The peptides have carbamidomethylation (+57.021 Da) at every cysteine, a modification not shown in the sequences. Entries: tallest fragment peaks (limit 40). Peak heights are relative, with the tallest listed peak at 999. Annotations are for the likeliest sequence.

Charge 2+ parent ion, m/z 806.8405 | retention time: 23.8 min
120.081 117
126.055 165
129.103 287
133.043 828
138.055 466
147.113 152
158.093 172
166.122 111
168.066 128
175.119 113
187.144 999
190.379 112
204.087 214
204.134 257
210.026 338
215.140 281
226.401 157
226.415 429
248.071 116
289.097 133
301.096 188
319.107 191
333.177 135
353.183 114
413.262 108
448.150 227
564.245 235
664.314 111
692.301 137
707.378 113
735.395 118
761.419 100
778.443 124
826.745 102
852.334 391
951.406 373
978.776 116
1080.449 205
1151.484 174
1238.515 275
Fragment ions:
147.113	y1
204.134	y2
333.177	y3
564.245	y5
692.301	y6
852.334	y7
951.406	y8
1080.449	y9
1151.484	y10
1238.515	y11
215.140	b2
129.103	y1-H2O
187.144	a2
301.096	internal-CSA-H2O
319.107	internal-CSA
448.150	internal-CSAE
133.043	imm C(cam)
Likeliest peptide: TLCSAEVCQCAEGK (almost certain, 99%)
Formula: C62H105N19O25S3; Error: -1.7 ppm; Intensity explained: 59%; Bond coverage: 11 of 13; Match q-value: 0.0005; Order taken from the database: T1-L2, C10-A11

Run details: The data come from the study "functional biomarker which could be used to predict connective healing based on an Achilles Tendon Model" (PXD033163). Organism(s): Homo sapiens. The sample: material: Achilles tendon biopsy; clinical group: acute Achilles tendon rupture; method: C18 nanoLC, Q Exactive HF, data-dependent HCD. The protease here was trypsin. Fragmentation type: HCD.